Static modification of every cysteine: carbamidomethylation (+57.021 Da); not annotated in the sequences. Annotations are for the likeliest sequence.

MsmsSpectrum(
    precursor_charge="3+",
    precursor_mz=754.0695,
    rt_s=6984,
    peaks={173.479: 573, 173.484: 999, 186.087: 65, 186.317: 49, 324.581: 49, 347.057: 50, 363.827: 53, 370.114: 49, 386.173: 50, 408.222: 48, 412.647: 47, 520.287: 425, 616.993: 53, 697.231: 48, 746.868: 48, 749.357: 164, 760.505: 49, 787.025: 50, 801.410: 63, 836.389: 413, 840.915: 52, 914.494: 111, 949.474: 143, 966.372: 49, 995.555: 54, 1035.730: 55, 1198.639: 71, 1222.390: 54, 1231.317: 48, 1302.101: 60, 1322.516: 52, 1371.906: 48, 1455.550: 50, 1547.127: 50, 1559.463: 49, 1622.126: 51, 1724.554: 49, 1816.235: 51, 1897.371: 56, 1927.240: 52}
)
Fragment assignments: 520.287 is y(4) | 749.357 is y(7) | 801.410 is b(8) | 836.389 is y(8) | 914.494 is b(9) | 949.474 is y(9) | 995.555 is b(10)-H2O | 1198.639 is b(12)
Top hit: AGTTLTQQLVGQLISGGDPTFR [90%]
Mods: none
Elemental formula: C98H162N28O33
Monoisotopic mass: 2259.1859 Da
Cleavages seen: 7 of 21
Neutral mass: 2259.187 Da
Order not shown by the fragments: A1-Q8, V10-Q12, G16-D18, P19-R22

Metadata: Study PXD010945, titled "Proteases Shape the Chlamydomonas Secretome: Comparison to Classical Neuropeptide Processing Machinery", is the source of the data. Biological source: Chlamydomonas reinhardtii. The sample: material: soluble secretome of mating gametes; extract: SDS-PAGE gel slice, tryptic digest. Proteins were subjected to digestion with trypsin. Note that the data were acquired on Orbitrap Fusion with HCD fragmentation.